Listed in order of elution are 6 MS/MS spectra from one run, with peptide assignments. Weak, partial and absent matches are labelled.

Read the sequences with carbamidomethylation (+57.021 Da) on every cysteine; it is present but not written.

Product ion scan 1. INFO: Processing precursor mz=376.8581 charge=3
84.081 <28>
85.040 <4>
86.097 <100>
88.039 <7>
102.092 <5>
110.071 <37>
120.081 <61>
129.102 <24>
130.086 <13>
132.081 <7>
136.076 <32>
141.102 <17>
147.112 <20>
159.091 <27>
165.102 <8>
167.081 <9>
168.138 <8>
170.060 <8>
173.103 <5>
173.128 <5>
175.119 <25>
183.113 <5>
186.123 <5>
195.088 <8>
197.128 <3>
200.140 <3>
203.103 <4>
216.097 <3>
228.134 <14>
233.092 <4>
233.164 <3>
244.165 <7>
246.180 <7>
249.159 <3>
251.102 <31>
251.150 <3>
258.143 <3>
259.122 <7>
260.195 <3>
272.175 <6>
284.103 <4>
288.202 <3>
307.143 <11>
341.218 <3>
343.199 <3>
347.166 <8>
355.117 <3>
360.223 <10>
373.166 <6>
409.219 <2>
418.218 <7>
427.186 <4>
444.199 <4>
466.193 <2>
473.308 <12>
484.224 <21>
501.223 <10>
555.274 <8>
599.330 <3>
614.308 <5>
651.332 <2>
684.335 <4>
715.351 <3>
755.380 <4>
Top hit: LWNTLGHCK (98%)
Bonds covered: 6 of 8 | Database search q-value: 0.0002 | Observed mass: 1127.552 Da
Fragment matches: y1 = 147.112; y2 = 307.143; y3 = 444.199; y4 = 501.223; y5 = 614.308; y6 = 715.351; y1-H2O = 129.102; y1-NH3 = 130.086; a2 = 272.175; internal GHC = 355.117; internal TLGH = 409.219; immonium K-NH3 = 84.081; immonium L/I = 86.097; immonium H = 110.071; immonium W = 159.091

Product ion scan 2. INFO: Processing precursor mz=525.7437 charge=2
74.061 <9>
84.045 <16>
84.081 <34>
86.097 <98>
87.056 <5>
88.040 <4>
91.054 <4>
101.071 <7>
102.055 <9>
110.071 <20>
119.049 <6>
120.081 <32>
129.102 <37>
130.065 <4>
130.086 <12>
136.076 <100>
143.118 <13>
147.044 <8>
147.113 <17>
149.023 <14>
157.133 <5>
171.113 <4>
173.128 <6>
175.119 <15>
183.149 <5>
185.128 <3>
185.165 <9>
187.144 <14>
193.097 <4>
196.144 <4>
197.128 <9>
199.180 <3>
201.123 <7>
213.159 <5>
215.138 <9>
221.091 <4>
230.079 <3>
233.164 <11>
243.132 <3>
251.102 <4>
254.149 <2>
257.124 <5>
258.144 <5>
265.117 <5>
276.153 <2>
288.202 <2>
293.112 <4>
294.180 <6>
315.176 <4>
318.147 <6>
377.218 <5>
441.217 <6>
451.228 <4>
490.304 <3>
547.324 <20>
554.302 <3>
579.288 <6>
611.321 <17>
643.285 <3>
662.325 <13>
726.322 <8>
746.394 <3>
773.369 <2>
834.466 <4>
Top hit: FIM[+15.9949]SFM[+15.9949]SR (75%)
Observed mass: 1049.473 Da
Fragment matches: y1 = 175.119; y5 = 643.285; y5-CH4SO = 579.288; y6-CH4SO = 726.322; a2 = 233.164; immonium L/I = 86.097; immonium F = 120.081

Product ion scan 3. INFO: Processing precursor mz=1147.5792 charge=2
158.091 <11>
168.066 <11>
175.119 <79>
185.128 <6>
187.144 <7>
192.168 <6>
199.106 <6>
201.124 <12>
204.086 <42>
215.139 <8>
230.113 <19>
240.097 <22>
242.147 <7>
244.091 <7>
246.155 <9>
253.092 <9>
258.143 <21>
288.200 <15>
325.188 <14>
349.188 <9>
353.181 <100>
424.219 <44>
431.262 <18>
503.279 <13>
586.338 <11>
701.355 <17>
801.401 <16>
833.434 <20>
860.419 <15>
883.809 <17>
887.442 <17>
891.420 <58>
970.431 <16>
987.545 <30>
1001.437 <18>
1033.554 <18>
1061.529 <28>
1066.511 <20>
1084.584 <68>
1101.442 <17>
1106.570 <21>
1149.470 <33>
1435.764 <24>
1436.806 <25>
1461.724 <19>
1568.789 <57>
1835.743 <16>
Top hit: [-17.0265]-QQIASSKPVHDTSVTQTNIEK (90%)
Bonds covered: 6 of 20 | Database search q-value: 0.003 | Organism: Schistosoma mansoni | Observed mass: 2293.144 Da
Fragment matches: y4 = 503.279; y7 = 833.434; y14 = 1568.789; b2 = 240.097; b3 = 353.181; b4 = 424.219; b14 = 1461.724; y2-H2O = 258.143; b17-H2O(2+) = 887.442; a3 = 325.188

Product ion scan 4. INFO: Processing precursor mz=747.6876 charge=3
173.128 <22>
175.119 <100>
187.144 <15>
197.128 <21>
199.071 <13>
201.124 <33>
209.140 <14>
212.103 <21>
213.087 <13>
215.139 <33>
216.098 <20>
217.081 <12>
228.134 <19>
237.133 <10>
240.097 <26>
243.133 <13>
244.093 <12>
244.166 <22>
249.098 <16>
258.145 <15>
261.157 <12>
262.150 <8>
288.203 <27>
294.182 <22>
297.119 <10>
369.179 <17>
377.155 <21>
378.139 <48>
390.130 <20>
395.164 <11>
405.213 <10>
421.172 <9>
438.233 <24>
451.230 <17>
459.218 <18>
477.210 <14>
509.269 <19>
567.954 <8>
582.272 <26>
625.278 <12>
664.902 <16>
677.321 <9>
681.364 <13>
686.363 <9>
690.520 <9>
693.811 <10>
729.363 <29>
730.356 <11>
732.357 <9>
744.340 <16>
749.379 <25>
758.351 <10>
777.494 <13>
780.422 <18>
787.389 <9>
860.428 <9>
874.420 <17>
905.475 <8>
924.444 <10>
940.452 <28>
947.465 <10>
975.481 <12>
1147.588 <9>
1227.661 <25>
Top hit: QEHVLFTHGDHCVTAASGFK (99%)
Bonds covered: 11 of 19 | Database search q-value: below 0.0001 | Organism: Schistosoma mansoni | Observed mass: 2240.041 Da
Fragment matches: y2 = 294.182; y4 = 438.233; y5 = 509.269; y7 = 681.364; y8 = 780.422; y9 = 940.452; y12(2+) = 625.278; y13(2+) = 693.811; y14(2+) = 744.340; y16(2+) = 874.420; b3 = 395.164; b2-H2O = 240.097; b3-H2O = 377.155; b3-NH3 = 378.139; b4-NH3 = 477.210; b6-NH3(2+) = 369.179; b8-NH3 = 975.481; internal ASG = 216.098

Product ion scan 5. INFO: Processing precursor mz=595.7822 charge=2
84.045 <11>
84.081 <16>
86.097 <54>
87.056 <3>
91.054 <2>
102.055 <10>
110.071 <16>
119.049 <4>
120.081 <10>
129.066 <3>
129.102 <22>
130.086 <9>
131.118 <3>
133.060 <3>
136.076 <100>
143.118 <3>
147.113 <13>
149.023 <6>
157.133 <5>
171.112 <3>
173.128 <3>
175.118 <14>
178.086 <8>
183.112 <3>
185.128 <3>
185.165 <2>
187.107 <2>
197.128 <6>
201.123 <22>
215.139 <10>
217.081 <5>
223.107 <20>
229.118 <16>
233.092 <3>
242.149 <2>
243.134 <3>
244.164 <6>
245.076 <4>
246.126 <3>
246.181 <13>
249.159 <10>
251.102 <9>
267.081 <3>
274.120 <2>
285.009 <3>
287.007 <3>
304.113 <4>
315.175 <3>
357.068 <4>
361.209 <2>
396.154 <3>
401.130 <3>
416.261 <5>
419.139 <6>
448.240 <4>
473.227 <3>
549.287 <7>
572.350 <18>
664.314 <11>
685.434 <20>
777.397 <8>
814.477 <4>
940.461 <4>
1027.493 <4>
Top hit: YSYIDTSDVK (99%)
Bonds covered: 9 of 9 | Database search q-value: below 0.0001 | Organism: Schistosoma mansoni | Observed mass: 1189.550 Da
Fragment matches: y1 = 147.113; y2 = 246.181; y3 = 361.209; y4 = 448.240; y5 = 549.287; y6 = 664.314; y7 = 777.397; y8 = 940.461; y9 = 1027.493; b2 = 251.102; y1-H2O = 129.102; y1-NH3 = 130.086; b2-H2O = 233.092; b3-H2O = 396.154; a2 = 223.107; internal ID-CO = 201.123; internal DT = 217.081; internal ID = 229.118; internal DTS = 304.113; internal DTSD = 419.139; immonium K-NH3 = 84.081; immonium L/I = 86.097; immonium Y = 136.076

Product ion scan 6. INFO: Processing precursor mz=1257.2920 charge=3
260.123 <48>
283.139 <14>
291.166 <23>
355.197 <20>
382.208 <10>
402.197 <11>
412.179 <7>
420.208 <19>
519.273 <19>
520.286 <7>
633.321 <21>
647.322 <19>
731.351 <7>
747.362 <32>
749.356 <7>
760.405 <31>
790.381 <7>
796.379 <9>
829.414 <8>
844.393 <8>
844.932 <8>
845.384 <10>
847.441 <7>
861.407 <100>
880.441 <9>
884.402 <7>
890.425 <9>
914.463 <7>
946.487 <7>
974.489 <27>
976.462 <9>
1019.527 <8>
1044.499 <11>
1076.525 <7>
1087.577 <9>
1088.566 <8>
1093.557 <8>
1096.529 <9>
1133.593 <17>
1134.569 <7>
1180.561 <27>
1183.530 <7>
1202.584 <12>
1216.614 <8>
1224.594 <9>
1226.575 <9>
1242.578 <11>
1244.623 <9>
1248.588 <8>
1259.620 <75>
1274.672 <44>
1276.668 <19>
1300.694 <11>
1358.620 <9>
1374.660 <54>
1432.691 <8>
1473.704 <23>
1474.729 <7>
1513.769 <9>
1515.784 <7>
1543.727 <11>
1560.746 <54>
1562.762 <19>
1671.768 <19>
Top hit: SATLPANVQHLSVM[+15.9949]SNSNTLQSVDGDLLNNNVEGSK (90%)
Bonds covered: 16 of 35 | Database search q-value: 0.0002 | Observed mass: 3768.854 Da
Fragment matches: y3 = 291.166; y4 = 420.208; y5 = 519.273; y6 = 633.321; y7 = 747.362; y8 = 861.407; y9 = 974.489; y10 = 1087.577; y11 = 1202.584; y12 = 1259.620; y13 = 1374.660; y14 = 1473.704; y15 = 1560.746; y23(2+) = 1226.575; b3 = 260.123; b10 = 1019.527; y4-H2O = 402.197; y8-NH3 = 844.393; y12-NH3 = 1242.578; y15-NH3 = 1543.727; y16-NH3 = 1671.768; b4-H2O = 355.197; b13-H2O = 1300.694; b19-NH3(2+) = 976.462; b21-H2O(2+) = 1096.529; internal PAN = 283.139; internal PANV = 382.208; internal PANVQH = 647.322

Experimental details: The sample under study is from Schistosoma mansoni. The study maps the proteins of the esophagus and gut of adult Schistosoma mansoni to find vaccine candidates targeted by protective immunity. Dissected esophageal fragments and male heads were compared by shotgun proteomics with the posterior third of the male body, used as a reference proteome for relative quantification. Conditions of this sample: material: male head; time: adult, 45 days after mouse infection; sex: male. The enzyme used for digestion was trypsin.